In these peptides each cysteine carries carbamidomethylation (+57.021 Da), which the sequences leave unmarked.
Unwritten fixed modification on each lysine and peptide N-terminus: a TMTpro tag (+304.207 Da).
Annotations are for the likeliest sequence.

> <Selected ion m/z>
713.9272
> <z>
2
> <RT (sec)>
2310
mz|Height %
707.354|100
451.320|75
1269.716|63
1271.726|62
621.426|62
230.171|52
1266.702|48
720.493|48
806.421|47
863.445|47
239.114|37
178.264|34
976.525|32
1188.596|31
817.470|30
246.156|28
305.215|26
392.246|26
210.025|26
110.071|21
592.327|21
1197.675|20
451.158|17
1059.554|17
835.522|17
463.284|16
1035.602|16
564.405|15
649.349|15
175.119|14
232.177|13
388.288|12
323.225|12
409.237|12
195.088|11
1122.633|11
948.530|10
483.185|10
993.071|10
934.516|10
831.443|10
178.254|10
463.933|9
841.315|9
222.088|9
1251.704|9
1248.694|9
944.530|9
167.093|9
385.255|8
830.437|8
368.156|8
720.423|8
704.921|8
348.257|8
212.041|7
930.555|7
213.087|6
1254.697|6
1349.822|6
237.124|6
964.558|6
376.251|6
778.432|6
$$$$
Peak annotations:
  451.320 y1
  564.405 y2
  621.426 y3
  720.493 y4
  835.522 y5
  964.558 y6
  1035.602 y7
  392.246 b1
  463.284 b2
  592.327 b3
  707.354 b4
  806.421 b5
  863.445 b6
  976.525 b7
  778.432 a5
  948.530 a7
  704.921 precursor-18^2
  305.215 intact tag
Matches: {"SAEDVGLK": "99%"}
Modifications: only the fixed ones
Theoretical neutral mass: 1425.8324 Da
Precursor error: +5.2 ppm
Matched intensity: 42%
Bonds covered: 7 of 7
Order not fixed by the main ion series: none

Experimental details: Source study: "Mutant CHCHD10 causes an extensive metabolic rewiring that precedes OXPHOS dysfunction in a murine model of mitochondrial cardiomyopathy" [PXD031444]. Sample species: Mus musculus. The sample: material: heart. Proteins were subjected to digestion with trypsin. These are HCD spectra acquired on Orbitrap Fusion Lumos.